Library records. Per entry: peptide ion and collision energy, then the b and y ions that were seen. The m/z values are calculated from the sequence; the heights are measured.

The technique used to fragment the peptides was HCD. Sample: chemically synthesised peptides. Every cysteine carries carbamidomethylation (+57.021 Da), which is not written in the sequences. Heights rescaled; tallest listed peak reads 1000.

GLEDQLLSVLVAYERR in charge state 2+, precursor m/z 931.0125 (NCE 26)
1) MZ 175.119 INT 116 <y1>
2) MZ 331.220 INT 228 <y2>
3) MZ 603.354 INT 21 <y10++>
4) MZ 656.325 INT 24 <b6>
5) MZ 694.363 INT 15 <y5>
6) MZ 723.925 INT 1000 <y12++>
7) MZ 769.409 INT 28 <b7>
8) MZ 781.438 INT 186 <y13++>
9) MZ 845.960 INT 21 <y14++>
10) MZ 902.502 INT 160 <y15++>
11) MZ 906.516 INT 28 <y7>
12) MZ 1092.616 INT 46 <y9>
13) MZ 1205.700 INT 16 <y10>
14) MZ 1530.805 INT 22 <b14>

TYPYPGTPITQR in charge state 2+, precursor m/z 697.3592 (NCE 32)
1) MZ 175.119 INT 22 <y1>
2) MZ 265.118 INT 123 <b2>
3) MZ 303.178 INT 5 <y2>
4) MZ 358.208 INT 11 <y6++>
5) MZ 362.171 INT 45 <b3>
6) MZ 404.225 INT 17 <y3>
7) MZ 435.246 INT 384 <y8++>
8) MZ 516.777 INT 48 <y9++>
9) MZ 525.234 INT 9 <b4>
10) MZ 565.304 INT 36 <y10++>
11) MZ 614.362 INT 195 <y5>
12) MZ 646.835 INT 13 <y11++>
13) MZ 679.309 INT 9 <b6>
14) MZ 715.410 INT 34 <y6>
15) MZ 772.431 INT 89 <y7>
16) MZ 869.484 INT 1000 <y8>
17) MZ 1032.547 INT 76 <y9>
18) MZ 1129.600 INT 241 <y10>

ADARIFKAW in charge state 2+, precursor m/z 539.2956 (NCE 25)
1) MZ 187.071 INT 9 <b2>
2) MZ 205.097 INT 177 <y1>
3) MZ 276.134 INT 181 <y2>
4) MZ 401.732 INT 21 <b7++>
5) MZ 404.229 INT 23 <y3>
6) MZ 414.210 INT 9 <b4>
7) MZ 437.251 INT 266 <b8++>
8) MZ 446.264 INT 1000 <y7++>
9) MZ 503.777 INT 12 <y8++>
10) MZ 527.294 INT 20 <b5>
11) MZ 551.298 INT 12 <y4>
12) MZ 674.362 INT 70 <b6>
13) MZ 802.457 INT 232 <b7>
14) MZ 873.494 INT 127 <b8>
15) MZ 891.520 INT 42 <y7>

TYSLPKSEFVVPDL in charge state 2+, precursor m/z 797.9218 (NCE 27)
1) MZ 132.102 INT 2 <y1>
2) MZ 247.129 INT 37 <y2>
3) MZ 265.118 INT 23 <b2>
4) MZ 344.182 INT 1000 <y3>
5) MZ 352.150 INT 18 <b3>
6) MZ 443.250 INT 65 <y4>
7) MZ 465.234 INT 6 <b4>
8) MZ 527.266 INT 9 <b9++>
9) MZ 562.287 INT 11 <b5>
10) MZ 576.800 INT 13 <b10++>
11) MZ 626.335 INT 3 <b11++>
12) MZ 674.861 INT 1 <b12++>
13) MZ 690.382 INT 8 <b6>
14) MZ 777.414 INT 5 <b7>
15) MZ 906.457 INT 11 <b8>
16) MZ 1033.556 INT 2 <y9>
17) MZ 1053.525 INT 36 <b9>
18) MZ 1130.609 INT 19 <y10>
19) MZ 1152.594 INT 75 <b10>
20) MZ 1243.693 INT 2 <y11>
21) MZ 1251.662 INT 267 <b11>
22) MZ 1330.725 INT 7 <y12>
23) MZ 1463.742 INT 2 <b13>

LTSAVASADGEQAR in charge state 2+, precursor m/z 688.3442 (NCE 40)
1) MZ 175.119 INT 658 <y1>
2) MZ 215.139 INT 316 <b2>
3) MZ 246.156 INT 58 <y2>
4) MZ 373.208 INT 73 <b4>
5) MZ 374.215 INT 191 <y3>
6) MZ 560.279 INT 978 <y5>
7) MZ 675.306 INT 213 <y6>
8) MZ 746.343 INT 290 <y7>
9) MZ 833.375 INT 620 <y8>
10) MZ 904.412 INT 1000 <y9>
11) MZ 1003.480 INT 343 <y10>
12) MZ 1074.517 INT 135 <y11>
13) MZ 1161.549 INT 154 <y12>

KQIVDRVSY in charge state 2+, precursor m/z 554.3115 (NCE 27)
1) MZ 182.081 INT 133 <y1>
2) MZ 257.161 INT 225 <b2>
3) MZ 269.113 INT 170 <y2>
4) MZ 368.182 INT 17 <y3>
5) MZ 369.693 INT 28 <y6++>
6) MZ 370.245 INT 249 <b3>
7) MZ 370.724 INT 64 <b6++>
8) MZ 420.259 INT 148 <b7++>
9) MZ 426.235 INT 5 <y7++>
10) MZ 463.775 INT 309 <b8++>
11) MZ 469.313 INT 69 <b4>
12) MZ 490.264 INT 95 <y8++>
13) MZ 524.283 INT 180 <y4>
14) MZ 584.340 INT 64 <b5>
15) MZ 639.310 INT 188 <y5>
16) MZ 738.378 INT 469 <y6>
17) MZ 740.441 INT 16 <b6>
18) MZ 839.510 INT 28 <b7>
19) MZ 851.462 INT 1000 <y7>
20) MZ 926.542 INT 16 <b8>
21) MZ 979.521 INT 707 <y8>

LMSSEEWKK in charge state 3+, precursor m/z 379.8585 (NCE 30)
1) MZ 147.113 INT 410 <y1>
2) MZ 231.147 INT 30 <y3++>
3) MZ 245.132 INT 88 <b2>
4) MZ 275.208 INT 548 <y2>
5) MZ 360.190 INT 92 <y5++>
6) MZ 403.706 INT 410 <y6++>
7) MZ 447.222 INT 669 <y7++>
8) MZ 461.287 INT 561 <y3>
9) MZ 512.742 INT 172 <y8++>
10) MZ 590.330 INT 560 <y4>
11) MZ 719.372 INT 716 <y5>
12) MZ 806.404 INT 830 <y6>
13) MZ 893.436 INT 1000 <y7>

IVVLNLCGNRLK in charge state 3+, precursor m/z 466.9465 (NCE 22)
1) MZ 147.113 INT 6 <y1>
2) MZ 213.160 INT 136 <b2>
3) MZ 260.197 INT 3 <y2>
4) MZ 294.185 INT 2 <y5++>
5) MZ 312.228 INT 12 <b3>
6) MZ 374.200 INT 2 <y6++>
7) MZ 425.312 INT 2 <b4>
8) MZ 430.742 INT 6 <y7++>
9) MZ 487.764 INT 45 <y8++>
10) MZ 539.355 INT 3 <b5>
11) MZ 544.306 INT 119 <y9++>
12) MZ 570.321 INT 6 <b10++>
13) MZ 593.840 INT 1000 <y10++>
14) MZ 643.374 INT 244 <y11++>
15) MZ 747.393 INT 15 <y6>
16) MZ 860.477 INT 6 <y7>
17) MZ 974.520 INT 8 <y8>

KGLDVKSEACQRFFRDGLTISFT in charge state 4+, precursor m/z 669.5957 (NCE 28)
1) MZ 120.066 INT 367 <y1>
2) MZ 267.134 INT 121 <y2>
3) MZ 354.166 INT 24 <y3>
4) MZ 414.235 INT 108 <b4>
5) MZ 513.303 INT 27 <b5>
6) MZ 737.044 INT 113 <b19+++>
7) MZ 754.716 INT 35 <y19+++>
8) MZ 774.739 INT 193 <b20+++>
9) MZ 794.418 INT 82 <y13++>
10) MZ 803.750 INT 1000 <b21+++>
11) MZ 849.760 INT 92 <y22+++>
12) MZ 852.772 INT 505 <b22+++>
13) MZ 853.430 INT 445 <y8>

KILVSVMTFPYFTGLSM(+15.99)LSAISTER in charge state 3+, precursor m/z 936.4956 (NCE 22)
1) MZ 175.119 INT 91 <y1>
2) MZ 304.162 INT 83 <y2>
3) MZ 405.209 INT 252 <y3>
4) MZ 454.339 INT 120 <b4>
5) MZ 492.241 INT 1000 <y4>
6) MZ 512.261 INT 62 <y9++>
7) MZ 555.777 INT 213 <y10++>
8) MZ 558.828 INT 94 <b10++>
9) MZ 605.325 INT 370 <y5>
10) MZ 640.439 INT 111 <b6>
11) MZ 640.829 INT 137 <y12++>
12) MZ 676.362 INT 410 <y6>
13) MZ 691.353 INT 110 <y13++>
14) MZ 713.894 INT 125 <b12++>
15) MZ 763.394 INT 804 <y7>
16) MZ 764.418 INT 235 <b13++>
17) MZ 764.887 INT 167 <y14++>
18) MZ 792.928 INT 231 <b14++>
19) MZ 849.470 INT 180 <b15++>
20) MZ 876.479 INT 489 <y8>
21) MZ 892.986 INT 110 <b16++>
22) MZ 894.945 INT 365 <y16++>
23) MZ 968.480 INT 86 <y17++>
24) MZ 1019.596 INT 413 <b9>
25) MZ 1023.046 INT 163 <b18++>
26) MZ 1023.514 INT 403 <y9>
27) MZ 1066.562 INT 102 <b19++>
28) MZ 1110.546 INT 761 <y10>
29) MZ 1158.623 INT 183 <b21++>
30) MZ 1279.712 INT 157 <b11>
31) MZ 1280.651 INT 269 <y12>
32) MZ 1381.699 INT 106 <y13>
33) MZ 1426.780 INT 81 <b12>
34) MZ 1527.828 INT 87 <b13>